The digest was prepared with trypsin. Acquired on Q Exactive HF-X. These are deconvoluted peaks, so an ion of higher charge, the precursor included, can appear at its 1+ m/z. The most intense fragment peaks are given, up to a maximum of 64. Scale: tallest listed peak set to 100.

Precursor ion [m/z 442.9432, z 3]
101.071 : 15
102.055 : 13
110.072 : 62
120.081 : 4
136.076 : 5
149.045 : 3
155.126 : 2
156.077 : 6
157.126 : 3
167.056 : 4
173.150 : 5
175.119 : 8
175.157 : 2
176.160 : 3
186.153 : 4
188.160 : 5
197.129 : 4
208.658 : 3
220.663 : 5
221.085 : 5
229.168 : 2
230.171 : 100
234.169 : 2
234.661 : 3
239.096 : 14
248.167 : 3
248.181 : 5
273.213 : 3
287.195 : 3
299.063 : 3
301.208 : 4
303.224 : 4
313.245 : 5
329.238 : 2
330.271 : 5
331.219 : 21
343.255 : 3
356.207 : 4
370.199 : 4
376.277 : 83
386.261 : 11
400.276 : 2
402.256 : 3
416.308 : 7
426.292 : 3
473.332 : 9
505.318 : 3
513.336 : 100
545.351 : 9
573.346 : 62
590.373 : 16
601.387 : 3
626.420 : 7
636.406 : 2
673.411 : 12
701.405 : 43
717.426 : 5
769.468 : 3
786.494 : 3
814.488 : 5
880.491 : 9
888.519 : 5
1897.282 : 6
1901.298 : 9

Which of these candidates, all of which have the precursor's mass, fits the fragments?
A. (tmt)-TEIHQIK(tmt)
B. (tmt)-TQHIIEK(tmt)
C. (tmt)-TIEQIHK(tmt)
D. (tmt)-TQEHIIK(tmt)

C, that is, (tmt)-TIEQIHK(tmt).

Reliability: high
Ion assignments:
101.071,Imm-Q
102.055,Imm-E
110.072,Imm-H
230.171,tag ion
303.224,a1
331.219,b1
376.277,y1
416.308,a2
426.292,b2-H2O
513.336,y2
545.351,a3
573.346,b3
626.420,y3
673.411,a4
701.405,b4
786.494,a5
814.488,b5